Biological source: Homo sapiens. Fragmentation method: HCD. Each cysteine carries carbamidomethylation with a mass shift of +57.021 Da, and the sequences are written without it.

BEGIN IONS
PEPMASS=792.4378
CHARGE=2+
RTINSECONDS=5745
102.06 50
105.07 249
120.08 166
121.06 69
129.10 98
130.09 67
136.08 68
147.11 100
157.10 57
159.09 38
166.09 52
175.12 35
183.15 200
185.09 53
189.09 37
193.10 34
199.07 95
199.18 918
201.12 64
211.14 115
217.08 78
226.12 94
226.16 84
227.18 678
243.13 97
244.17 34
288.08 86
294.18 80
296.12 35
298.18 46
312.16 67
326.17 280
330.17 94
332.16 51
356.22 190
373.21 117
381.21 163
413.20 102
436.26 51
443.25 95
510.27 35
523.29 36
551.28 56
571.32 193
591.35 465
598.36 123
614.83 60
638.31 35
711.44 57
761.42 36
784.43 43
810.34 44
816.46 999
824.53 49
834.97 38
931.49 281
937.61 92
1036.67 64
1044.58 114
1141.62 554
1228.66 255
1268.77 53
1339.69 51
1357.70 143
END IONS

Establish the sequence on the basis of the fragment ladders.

For precursor m/z 792.4378 and charge 2+: neutral mass 1582.861 Da.

y-ion series, C-terminus onward, starting at 19.018 (water plus a proton):
y1 147.11: +128.09 = K
y2 294.18: +147.07 = F
y3 381.21: +87.03 = S
y5 591.35: +210.14 = a gap (could be L/I + P, in either order)
y7 816.46: +225.11 = a gap (could be P + Q, in either order)
y8 931.49: +115.03 = D
y9 1044.58: +113.09 = L/I
y10 1141.62: +97.04 = P
y11 1228.66: +87.04 = S
y12 1357.70: +129.04 = E
Remainder from the last y ion to MH+: 226.17 = maybe L/I + L/I

b series read N-terminus first; origin at a proton (1.007):
b2 227.18: +226.17 = maybe L/I + L/I
b3 356.22: +129.04 = E
b4 443.25: +87.03 = S

These steps get as far as [226.17]ESPLD[225.11][210.14]SFK, leaving the gaps open. Leu and Ile weigh the same, so both are written L.

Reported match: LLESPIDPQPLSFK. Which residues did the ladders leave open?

LL accounts for the 226.17 gap (calc. 226.168).
PQ accounts for the 225.11 gap (calc. 225.111).
PL accounts for the 210.14 gap (calc. 210.137).
Whole peptide: calculated 1582.861 Da, measured 1582.861.

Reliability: 0.99
Annotation: E immonium = 102.06, F immonium = 120.08, y1-H2O = 129.10, y1-NH3 = 130.09, y1 = 147.11, SP-CO internal = 157.10, PI-CO internal = 183.15, SP internal = 185.09, ES-CO internal = 189.09, ES-H2O internal = 199.07, a2 = 199.18, LS internal = 201.12, PI internal = 211.14, ES internal = 217.08, PQ internal = 226.12, b2 = 227.18, LE internal = 243.13, y2 = 294.18, SPI internal = 298.18, LES-H2O internal = 312.16, PID internal = 326.17, LES internal = 330.17, b3 = 356.22, y3 = 381.21, SPID internal = 413.20, PQPL internal = 436.26, b4 = 443.25, PQPLS internal = 523.29, PIDPQ internal = 551.28, y10++ = 571.32, y5 = 591.35, y11++ = 614.83, y7 = 816.46, y8 = 931.49, y9 = 1044.58, y10 = 1141.62, y11 = 1228.66, y12-H2O = 1339.69, y12 = 1357.70